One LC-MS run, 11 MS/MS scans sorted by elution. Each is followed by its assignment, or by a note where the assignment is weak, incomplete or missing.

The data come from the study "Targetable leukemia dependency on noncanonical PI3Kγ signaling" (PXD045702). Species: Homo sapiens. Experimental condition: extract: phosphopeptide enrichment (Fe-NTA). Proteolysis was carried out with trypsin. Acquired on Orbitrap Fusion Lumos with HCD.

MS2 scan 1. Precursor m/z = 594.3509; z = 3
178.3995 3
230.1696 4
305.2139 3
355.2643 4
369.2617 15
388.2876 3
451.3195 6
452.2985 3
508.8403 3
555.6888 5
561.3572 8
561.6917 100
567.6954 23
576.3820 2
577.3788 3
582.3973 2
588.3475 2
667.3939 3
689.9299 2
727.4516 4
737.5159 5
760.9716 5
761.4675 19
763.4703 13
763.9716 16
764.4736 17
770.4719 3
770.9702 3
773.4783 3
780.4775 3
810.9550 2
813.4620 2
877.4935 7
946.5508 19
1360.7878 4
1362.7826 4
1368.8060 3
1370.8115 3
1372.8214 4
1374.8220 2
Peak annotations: 451.32 y1, 667.39 y3, 780.48 y4, 737.52 b1, 369.26 b1^2, 946.55 y6-98, 452.30 b3-98^2, 508.84 b4-98^2, 561.69 precursor-98^3, 588.35 precursor-18^3, 305.21 intact tag
Likeliest peptide: [TMTpro]-K[TMTpro]PS[Phospho]LSEK[TMTpro] (firm)
Calculated monoisotopic mass: 1780.0317 Da | Intensity explained: 48% | Protein match: Inositol 1,4,5-triphosphate receptor associated 2 (IRAG2, Q12912) | Residues: 457-463 | Taxon: Homo sapiens

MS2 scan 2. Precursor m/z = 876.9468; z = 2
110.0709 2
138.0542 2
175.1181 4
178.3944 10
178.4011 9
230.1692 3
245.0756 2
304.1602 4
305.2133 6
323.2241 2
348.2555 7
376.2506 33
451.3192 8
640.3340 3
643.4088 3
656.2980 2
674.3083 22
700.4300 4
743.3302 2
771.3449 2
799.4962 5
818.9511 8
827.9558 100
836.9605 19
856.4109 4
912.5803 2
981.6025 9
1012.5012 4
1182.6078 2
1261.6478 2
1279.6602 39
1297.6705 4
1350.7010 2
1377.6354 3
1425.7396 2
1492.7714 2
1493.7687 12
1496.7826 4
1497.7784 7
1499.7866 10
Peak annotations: 175.12 y1, 304.16 y2, 674.31 y6, 1377.64 y13, 376.25 b1, 643.41 b4, 700.43 b5, 799.50 b6, 912.58 b7, 656.30 y6-18, 743.33 y7-98, 856.41 y8-98, 1012.50 y10-98, 1182.61 y12-98, 1279.66 y13-98, 640.33 y13-98^2, 981.60 b8-98, 348.26 a1, 827.96 precursor-98^2, 305.21 intact tag
Likeliest peptide: [TMTpro]-APGLGVLS[Phospho]PSGEER (firm)
Calculated monoisotopic mass: 1751.8780 Da | Intensity explained: 70% | Protein match: Myosin light chain kinase, smooth muscle (MYLK, Q15746) | Residues: 358-371 | Taxon: Homo sapiens

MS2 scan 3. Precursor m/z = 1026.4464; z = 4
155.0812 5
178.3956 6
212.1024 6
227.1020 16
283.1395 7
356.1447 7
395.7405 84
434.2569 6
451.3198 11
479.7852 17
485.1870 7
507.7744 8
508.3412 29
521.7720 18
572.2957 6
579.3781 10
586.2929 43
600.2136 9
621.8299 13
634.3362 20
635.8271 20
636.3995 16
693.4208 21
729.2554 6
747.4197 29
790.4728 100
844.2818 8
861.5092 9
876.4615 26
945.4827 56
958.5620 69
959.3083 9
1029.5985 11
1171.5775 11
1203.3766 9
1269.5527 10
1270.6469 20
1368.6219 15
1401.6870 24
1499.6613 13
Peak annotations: 451.32 y1, 508.34 y2, 579.38 y3, 636.40 y4, 693.42 y5, 790.47 y6, 395.74 y6^2, 861.51 y7, 958.56 y8, 479.79 y8^2, 1029.60 y9, 434.26 b1, 634.34 b3, 747.42 b4, 876.46 b5, 1269.55 b8, 1368.62 b9, 1499.66 b10, 635.83 y11-17^2, 945.48 b6-98, 1171.58 b8-98, 1270.65 b9-98, 1401.69 b10-98, 155.08 PG internal, 212.10 PGG internal, 227.10 PE internal, 283.14 APGG internal, 356.14 PEE internal, 485.19 PEEE internal, 600.21 PEEED internal, 729.26 PEEEDE internal
Likeliest peptide: [TMTpro]-EAELES[Phospho]PEVMPEEEDEDDEDGGEEAPAPGGAGK[TMTpro] (firm)
Calculated monoisotopic mass: 4101.7543 Da | Intensity explained: 85% | Protein match: SURP and G-patch domain-containing protein 2 (SUGP2, Q8IX01) | Residues: 882-914 | Taxon: Homo sapiens

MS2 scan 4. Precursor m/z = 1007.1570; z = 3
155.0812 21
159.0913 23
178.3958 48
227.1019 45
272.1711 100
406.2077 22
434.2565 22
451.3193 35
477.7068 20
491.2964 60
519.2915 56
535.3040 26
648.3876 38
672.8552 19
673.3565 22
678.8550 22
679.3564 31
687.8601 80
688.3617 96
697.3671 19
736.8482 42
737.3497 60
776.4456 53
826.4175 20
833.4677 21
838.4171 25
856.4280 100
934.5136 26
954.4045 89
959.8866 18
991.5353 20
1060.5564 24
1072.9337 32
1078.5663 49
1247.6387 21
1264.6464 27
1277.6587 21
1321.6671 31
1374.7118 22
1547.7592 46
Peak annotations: 272.17 y2, 954.40 y8, 477.71 y8^2, 736.85 y14^2, 434.26 b1, 535.30 b2, 648.39 b3, 776.45 b4, 833.47 b5, 934.51 b6, 991.54 b7, 1078.57 b8, 1264.65 b9, 1321.67 b10, 1547.76 b12, 856.43 y8-98, 1277.66 y13-98, 1374.71 y14-98, 687.86 y14-98^2, 1060.56 b8-18, 155.08 GP internal, 227.10 PE internal, 406.21 PPGPG internal, 519.29 PPGPGI internal, 159.09 immonium W, 688.36 y14-98^2 13C, 737.35 y14^2 13C
Likeliest peptide: [TMTpro]-ETIQGTGSWGPEPPGPGIPPAYSS[Phospho]PR (good); or [TMTpro]-ETIQGTGSWGPEPPGPGIPPAYS[Phospho]SPR (speculative)
The site of the modification is ambiguous.
Calculated monoisotopic mass: 3018.4449 Da | Intensity explained: 76% | Protein match: Sentrin-specific protease 3 (SENP3, Q9H4L4) | Residues: 3-28 | Taxon: Homo sapiens

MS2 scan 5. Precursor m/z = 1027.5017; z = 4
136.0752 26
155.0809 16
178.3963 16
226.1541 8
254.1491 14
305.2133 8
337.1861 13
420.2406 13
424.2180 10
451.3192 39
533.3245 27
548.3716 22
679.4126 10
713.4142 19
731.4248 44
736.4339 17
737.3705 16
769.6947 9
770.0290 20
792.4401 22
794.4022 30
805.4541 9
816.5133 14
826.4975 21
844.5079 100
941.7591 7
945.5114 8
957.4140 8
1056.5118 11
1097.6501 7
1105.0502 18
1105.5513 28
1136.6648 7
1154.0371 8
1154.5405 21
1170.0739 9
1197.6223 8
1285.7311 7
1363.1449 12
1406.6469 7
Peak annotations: 451.32 y1, 792.44 y4, 1154.04 y17^2, 769.69 y17^3, 420.24 b1, 533.32 b2, 731.42 b4, 844.51 b5, 1097.65 b8, 1285.73 b10, 1105.05 y17-98^2, 713.41 b4-18, 826.50 b5-18, 816.51 a5, 155.08 PG internal, 254.15 PGV internal, 305.21 intact tag, 770.03 y17^3 13C, 1105.55 y17-98^2 13C
Likeliest peptide: [TMTpro]-DLPTIPGVTSPSSDEPPMEASQSHLRNS[Phospho]PEDK[TMTpro] (fair); or [TMTpro]-DLPTIPGVTSPSSDEPPMEASQS[Phospho]HLRNSPEDK[TMTpro] (speculative); or [TMTpro]-DLPTIPGVTSPSSDEPPMEAS[Phospho]QSHLRNSPEDK[TMTpro] (speculative)
The site of the modification is ambiguous.
Protein match: Eukaryotic translation initiation factor 4E-binding protein 1 (EIF4EBP1, Q13541) | Residues: 74-105 | Taxon: Homo sapiens

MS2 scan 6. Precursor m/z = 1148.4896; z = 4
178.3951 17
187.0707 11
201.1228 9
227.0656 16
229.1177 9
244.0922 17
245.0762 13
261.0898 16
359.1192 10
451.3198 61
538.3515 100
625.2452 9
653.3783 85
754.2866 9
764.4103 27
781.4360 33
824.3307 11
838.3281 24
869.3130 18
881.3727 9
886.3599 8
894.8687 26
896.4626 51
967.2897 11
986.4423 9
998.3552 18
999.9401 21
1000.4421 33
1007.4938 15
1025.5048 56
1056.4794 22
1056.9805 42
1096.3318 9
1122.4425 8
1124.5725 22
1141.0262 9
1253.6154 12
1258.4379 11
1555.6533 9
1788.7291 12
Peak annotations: 451.32 y1, 538.35 y2, 653.38 y3, 781.44 y4, 896.46 y5, 1025.50 y6, 1124.57 y7, 1253.62 y8, 1122.44 b11, 838.33 b16^2, 1788.73 b17, 894.87 b17^2, 999.94 b19^2, 1056.48 b20^2, 764.41 y4-17, 1007.49 y6-18, 886.36 b17-17^2, 187.07 GE internal, 201.12 EV-28 internal, 227.07 ED-18 internal, 229.12 EV internal, 244.09 DQ internal, 245.08 ED internal, 261.09 EM internal, 359.12 DQD internal, 1000.44 b19^2 13C, 1056.98 b20^2 13C
Likeliest peptide: [Acetyl]-AGEGDQQDAAHNMGNHLPLLPAES[Phospho]EEEDEMEVEDQDSK[TMTpro] (good)
Calculated monoisotopic mass: 4589.9284 Da | Intensity explained: 83% | Protein match: Protein cereblon (CRBN, Q96SW2) | Residues: 2-39 | Taxon: Homo sapiens

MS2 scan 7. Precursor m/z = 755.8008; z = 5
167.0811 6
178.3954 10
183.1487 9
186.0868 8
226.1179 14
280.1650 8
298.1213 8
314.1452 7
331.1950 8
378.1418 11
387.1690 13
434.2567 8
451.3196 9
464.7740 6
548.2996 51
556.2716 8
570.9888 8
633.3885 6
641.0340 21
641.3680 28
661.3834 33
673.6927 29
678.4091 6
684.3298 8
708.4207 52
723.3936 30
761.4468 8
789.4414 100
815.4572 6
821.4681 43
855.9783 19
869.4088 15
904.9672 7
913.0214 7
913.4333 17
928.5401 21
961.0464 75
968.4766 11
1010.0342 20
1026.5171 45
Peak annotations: 451.32 y1, 708.42 y9^2, 821.47 y11^2, 904.97 y12^2, 1010.03 y14^2, 673.69 y14^3, 434.26 b1, 548.30 b2, 661.38 b3, 789.44 b4, 855.98 y12-98^2, 961.05 y14-98^2, 633.39 a3, 761.45 a4, 186.09 QG internal, 226.12 QP internal, 314.15 QGQ internal, 378.14 PIS[Phospho] internal, 556.27 PQSSGV internal
Likeliest peptide: [TMTpro]-ENLQPQSSGVQGQVPIS[Phospho]PEPLQRPEMLK[TMTpro] (good)
Calculated monoisotopic mass: 3773.9673 Da | Intensity explained: 64% | Protein match: CUE domain-containing protein 2 (CUEDC2, Q9H467) | Residues: 94-121 | Taxon: Homo sapiens

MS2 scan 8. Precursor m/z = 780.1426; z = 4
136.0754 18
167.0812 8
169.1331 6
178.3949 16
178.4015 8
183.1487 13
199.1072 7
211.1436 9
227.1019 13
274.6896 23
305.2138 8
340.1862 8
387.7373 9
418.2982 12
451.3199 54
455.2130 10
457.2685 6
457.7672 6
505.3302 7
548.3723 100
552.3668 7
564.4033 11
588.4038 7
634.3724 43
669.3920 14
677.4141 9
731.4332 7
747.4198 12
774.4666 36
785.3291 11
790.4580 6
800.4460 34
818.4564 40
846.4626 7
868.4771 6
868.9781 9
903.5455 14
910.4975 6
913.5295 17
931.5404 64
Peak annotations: 451.32 y1, 548.37 y2, 274.69 y2^2, 677.41 y3, 774.47 y4, 387.74 y4^2, 418.30 b1, 505.33 b2, 634.37 b3, 818.46 b5, 931.54 b6, 457.77 y6-98^2, 800.45 b5-18, 913.53 b6-18, 790.46 a5, 903.55 a6, 183.15 LP-28 internal, 199.11 EP-28 internal, 211.14 LP internal, 227.10 EP internal, 340.19 PIE internal, 455.21 PIED internal, 136.08 immonium Y, 305.21 intact tag
Likeliest peptide: [TMTpro]-LSEPSLPIEDSQDLYNAS[Phospho]PEPK[TMTpro] (good); or [TMTpro]-LSEPSLPIEDS[Phospho]QDLYNASPEPK[TMTpro] (speculative)
The site of the modification is ambiguous.
Calculated monoisotopic mass: 3116.5452 Da | Intensity explained: 80% | Protein match: Claspin (CLSPN, Q9HAW4) | Residues: 829-850 | Taxon: Homo sapiens

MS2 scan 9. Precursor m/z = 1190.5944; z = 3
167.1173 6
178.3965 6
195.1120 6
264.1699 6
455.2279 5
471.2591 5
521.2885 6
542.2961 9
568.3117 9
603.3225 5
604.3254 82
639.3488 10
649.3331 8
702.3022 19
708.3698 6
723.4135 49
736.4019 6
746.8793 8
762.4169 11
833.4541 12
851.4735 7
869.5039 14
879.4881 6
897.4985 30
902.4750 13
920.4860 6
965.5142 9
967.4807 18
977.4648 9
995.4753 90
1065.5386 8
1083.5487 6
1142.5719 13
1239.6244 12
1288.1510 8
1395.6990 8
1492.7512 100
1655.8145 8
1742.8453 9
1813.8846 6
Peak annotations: 723.41 y7, 851.47 y9, 965.51 y10, 1395.70 y14, 1492.75 y15, 746.88 y15^2, 1655.81 y16, 1742.85 y17, 1813.88 y18, 1142.57 y22^2, 1239.62 y24^2, 1288.15 y25^2, 521.29 b2, 702.30 b3, 995.48 b6, 833.45 y9-18, 604.33 b3-98, 897.50 b6-98, 977.46 b6-18, 967.48 a6, 167.12 PP-28 internal, 195.11 PP internal, 455.23 PPPY internal, 471.26 PPYL internal, 542.30 PPYLA internal, 568.31 PPPYL internal, 639.35 PPPYLA internal, 649.33 PPPPPY internal
Likeliest peptide: [TMTpro]-SET[Phospho]PPVPPPPPYLASYPGFPENGAPGPPISR (good)
Calculated monoisotopic mass: 3568.7604 Da | Intensity explained: 86% | Protein match: Protein PRRC2A (PRRC2A, P48634) | Residues: 823-853 | Taxon: Homo sapiens

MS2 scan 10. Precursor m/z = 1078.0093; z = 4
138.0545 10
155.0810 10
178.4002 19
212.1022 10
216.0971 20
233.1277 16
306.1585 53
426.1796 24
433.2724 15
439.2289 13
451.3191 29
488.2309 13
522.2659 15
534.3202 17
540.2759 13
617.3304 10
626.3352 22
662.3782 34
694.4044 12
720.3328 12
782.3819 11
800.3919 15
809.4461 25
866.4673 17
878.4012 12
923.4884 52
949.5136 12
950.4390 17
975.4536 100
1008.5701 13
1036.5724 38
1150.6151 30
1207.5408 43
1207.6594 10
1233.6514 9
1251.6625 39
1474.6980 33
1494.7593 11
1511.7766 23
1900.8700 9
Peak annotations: 306.16 y2, 720.33 y6, 878.40 y8, 975.45 y9, 488.23 y9^2, 1207.54 y11, 1474.70 y14, 433.27 b1, 534.32 b2, 662.38 b3, 809.45 b4, 866.47 b5, 923.49 b6, 1036.57 b7, 1150.62 b8, 1251.66 b9, 1511.78 b11, 950.44 y19-98^2, 1233.65 b9-18, 1494.76 b11-17, 155.08 PG internal, 212.10 PGG internal, 216.10 NT internal, 439.23 PGGLN internal, 540.28 PGGLNT internal
Likeliest peptide: [TMTpro]-QTQFGGLNTPYPGGLNTPYPGGMT[Phospho]PGLMTPGTGELDMR isolated at M+1 (good)
Calculated monoisotopic mass: 4307.0063 Da | Intensity explained: 74%

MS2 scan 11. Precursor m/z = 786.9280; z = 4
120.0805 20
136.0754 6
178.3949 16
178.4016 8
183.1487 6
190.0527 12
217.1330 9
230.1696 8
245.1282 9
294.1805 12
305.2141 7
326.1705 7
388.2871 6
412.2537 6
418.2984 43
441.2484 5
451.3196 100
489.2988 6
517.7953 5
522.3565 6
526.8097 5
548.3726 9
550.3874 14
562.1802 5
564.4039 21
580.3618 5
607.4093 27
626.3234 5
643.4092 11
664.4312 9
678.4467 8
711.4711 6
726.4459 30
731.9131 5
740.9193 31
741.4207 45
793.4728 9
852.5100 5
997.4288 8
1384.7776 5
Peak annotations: 451.32 y1, 550.39 y2, 607.41 y3, 678.45 y4, 852.51 y6, 740.92 y12^2, 626.32 y21^4, 418.30 b1, 643.41 b3, 731.91 y12-18^2, 726.45 b4-98, 217.13 PF-28 internal, 245.13 PF internal, 294.18 PPV internal, 326.17 PLD internal, 441.25 FPPV internal, 120.08 immonium F, 305.21 intact tag, 741.42 y12^2 13C
Likeliest peptide: [TMTpro]-LPQT[Phospho]PLDTGIPFPPVFSTSSAGVK[TMTpro] (good)
Calculated monoisotopic mass: 3143.6805 Da | Intensity explained: 70% | Protein match: Lysine-specific demethylase 3B (KDM3B, Q7LBC6) | Residues: 1304-1327 | Taxon: Homo sapiens